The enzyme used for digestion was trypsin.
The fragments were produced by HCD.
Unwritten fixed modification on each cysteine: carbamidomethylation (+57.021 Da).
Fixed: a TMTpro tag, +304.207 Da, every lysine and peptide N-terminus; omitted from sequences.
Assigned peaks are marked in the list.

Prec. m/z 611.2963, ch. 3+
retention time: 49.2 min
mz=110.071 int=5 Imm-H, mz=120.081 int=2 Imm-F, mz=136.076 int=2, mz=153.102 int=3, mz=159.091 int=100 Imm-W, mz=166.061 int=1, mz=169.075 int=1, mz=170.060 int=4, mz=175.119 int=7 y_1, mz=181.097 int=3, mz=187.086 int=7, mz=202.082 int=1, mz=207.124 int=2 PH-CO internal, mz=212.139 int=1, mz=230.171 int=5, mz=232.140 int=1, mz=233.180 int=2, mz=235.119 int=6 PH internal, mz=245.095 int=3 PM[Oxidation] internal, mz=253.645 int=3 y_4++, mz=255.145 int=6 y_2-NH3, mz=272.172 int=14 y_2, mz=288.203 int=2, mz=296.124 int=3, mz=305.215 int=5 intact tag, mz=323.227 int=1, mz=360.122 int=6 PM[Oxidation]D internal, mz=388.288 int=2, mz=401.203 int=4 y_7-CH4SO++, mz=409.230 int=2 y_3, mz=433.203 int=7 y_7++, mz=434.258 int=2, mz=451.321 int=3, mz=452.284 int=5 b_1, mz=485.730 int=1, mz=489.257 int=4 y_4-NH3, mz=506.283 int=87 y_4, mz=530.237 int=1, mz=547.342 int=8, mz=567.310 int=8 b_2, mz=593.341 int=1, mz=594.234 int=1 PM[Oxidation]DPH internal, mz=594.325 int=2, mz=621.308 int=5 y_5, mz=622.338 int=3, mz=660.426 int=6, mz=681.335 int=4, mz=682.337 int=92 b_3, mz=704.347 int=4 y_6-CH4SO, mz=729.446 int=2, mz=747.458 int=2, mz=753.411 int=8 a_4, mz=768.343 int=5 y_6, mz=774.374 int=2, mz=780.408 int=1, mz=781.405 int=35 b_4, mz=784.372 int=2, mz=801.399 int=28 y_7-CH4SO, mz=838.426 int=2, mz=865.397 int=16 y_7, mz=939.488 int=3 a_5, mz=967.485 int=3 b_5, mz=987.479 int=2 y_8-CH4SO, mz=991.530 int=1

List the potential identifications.
FDDVWPM[Oxidation]DPHPR
Certainty: very strong, 99%